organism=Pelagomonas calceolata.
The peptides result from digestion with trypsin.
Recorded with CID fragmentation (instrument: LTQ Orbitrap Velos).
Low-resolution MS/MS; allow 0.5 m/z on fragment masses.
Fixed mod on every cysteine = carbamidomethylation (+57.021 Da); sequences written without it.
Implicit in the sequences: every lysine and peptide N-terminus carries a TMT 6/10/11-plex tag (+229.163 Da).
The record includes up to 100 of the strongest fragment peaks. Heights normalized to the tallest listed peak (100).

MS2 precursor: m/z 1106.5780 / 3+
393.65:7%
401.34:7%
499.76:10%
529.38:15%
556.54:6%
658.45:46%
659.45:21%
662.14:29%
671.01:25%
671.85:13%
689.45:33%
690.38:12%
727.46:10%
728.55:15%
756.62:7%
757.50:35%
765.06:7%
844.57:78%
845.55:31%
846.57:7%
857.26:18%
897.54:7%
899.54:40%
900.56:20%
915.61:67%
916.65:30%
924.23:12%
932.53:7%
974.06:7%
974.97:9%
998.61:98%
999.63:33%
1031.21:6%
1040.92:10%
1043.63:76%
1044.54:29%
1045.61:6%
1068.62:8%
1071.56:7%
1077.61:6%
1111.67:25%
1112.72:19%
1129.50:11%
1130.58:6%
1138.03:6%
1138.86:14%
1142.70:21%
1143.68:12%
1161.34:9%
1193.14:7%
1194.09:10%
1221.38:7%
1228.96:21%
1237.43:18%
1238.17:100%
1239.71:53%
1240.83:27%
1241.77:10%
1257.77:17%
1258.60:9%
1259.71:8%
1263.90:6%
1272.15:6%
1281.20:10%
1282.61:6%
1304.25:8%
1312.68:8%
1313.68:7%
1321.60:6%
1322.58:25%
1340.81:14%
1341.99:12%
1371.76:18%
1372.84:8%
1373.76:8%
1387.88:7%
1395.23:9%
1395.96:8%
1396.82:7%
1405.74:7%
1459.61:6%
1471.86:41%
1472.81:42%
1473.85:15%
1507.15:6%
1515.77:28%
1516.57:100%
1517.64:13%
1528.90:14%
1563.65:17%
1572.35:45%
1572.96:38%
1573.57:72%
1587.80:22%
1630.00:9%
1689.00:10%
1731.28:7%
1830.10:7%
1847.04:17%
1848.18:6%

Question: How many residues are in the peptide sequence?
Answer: 29 amino acid residues.

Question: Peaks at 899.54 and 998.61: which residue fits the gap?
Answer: With a residue mass of 99.07, valine (V) matches the gap of 99.07.

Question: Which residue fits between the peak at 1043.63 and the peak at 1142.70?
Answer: Difference 99.07, in line with valine (V) (residue mass 99.07).

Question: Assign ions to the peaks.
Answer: 401.34 = y3+, 529.38 = y4+, 658.45 = y5+, 757.50 = y6+, 844.57 = y7+, 915.61 = y8+, 1043.63 = y9+, 1142.70 = y10+, 1257.77 = y11+, 1371.76 = y12+, 1472.81 = y13+, 1587.80 = y14+, 1689.00 = y15+, 1847.04 = y17+, 924.23 = y17++, 689.45 = b5+, 899.54 = b7+, 998.61 = b8+, 1111.67 = b9+, 1239.71 = b10+, 1340.81 = b11+, 671.01 = b11++, 1471.86 = b12+, 1528.90 = b13+, 1630.00 = b14+, 974.06 = b17++, 1138.03 = b20++, 1281.20 = b23++, 1395.23 = b25++, 1515.77 = b27++, 1572.35 = b28++, 897.54 = y8-H2O+, 1193.14 = b21-H2O++, 1272.15 = b23-H2O++, 659.45 = y5+ iso1, 690.38 = b5+ iso1, 845.55 = y7+ iso1, 900.56 = b7+ iso1, 916.65 = y8+ iso1, 999.63 = b8+ iso1, 1044.54 = y9+ iso1, 1112.72 = b9+ iso1, 1143.68 = y10+ iso1, 1240.83 = b10+ iso1, 1258.60 = y11+ iso1, 1341.99 = b11+ iso1, 1473.85 = y13+ iso1, 1848.18 = y17+ iso1

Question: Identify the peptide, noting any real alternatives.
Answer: IGSSDPIVLQTMGTTDTNDVQASVEQILR, confident, 99%

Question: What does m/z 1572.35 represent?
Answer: The annotation at m/z 1572.35 is b28++, which stands for the first 28 residues (IGSSDPIVLQTMGTTDTNDVQASVEQIL), charge 2+.

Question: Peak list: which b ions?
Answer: b5, b7, b8, b9, b10, b11, b12, b13, b14, b17, b20, b23, b25, b27 and b28.